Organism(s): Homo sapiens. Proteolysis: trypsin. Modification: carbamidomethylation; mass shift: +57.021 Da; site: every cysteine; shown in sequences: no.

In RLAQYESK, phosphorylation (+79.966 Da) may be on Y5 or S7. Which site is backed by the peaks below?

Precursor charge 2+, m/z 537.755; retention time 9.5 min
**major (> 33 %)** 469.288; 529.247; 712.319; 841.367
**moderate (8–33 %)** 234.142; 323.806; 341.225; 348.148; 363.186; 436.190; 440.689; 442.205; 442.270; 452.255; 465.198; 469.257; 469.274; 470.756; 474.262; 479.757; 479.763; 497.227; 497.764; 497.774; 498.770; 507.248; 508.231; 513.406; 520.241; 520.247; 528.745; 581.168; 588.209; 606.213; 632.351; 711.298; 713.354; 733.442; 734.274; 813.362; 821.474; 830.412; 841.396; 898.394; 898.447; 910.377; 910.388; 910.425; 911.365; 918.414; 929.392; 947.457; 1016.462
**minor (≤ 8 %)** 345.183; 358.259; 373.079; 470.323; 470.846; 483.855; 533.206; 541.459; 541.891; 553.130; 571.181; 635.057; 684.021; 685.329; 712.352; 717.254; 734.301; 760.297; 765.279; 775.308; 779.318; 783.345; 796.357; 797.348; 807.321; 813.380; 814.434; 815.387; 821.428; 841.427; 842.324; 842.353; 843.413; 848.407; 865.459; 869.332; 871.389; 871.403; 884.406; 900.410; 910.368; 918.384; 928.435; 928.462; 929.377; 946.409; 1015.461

Take y3 at 363.186, b5 at 712.319 and b6 at 841.367: this evidence fits Y5 and not S7. RLAQY[Phospho]ESK, modified at Y5.

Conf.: highly likely
Identified fragments:
234.142  y2
341.225  b3
345.183  y3-H2O
348.148  b5-NH3²⁺
363.186  y3
452.255  b4-NH3
469.288  b4
528.745  p-H2O²⁺
529.247  p-NH3²⁺
588.209  y4-H2O
606.213  y4
712.319  b5
717.254  y5-NH3
734.274  y5
813.362  a6
841.367  b6
910.377  b7-H2O
911.365  b7-NH3
918.384  y7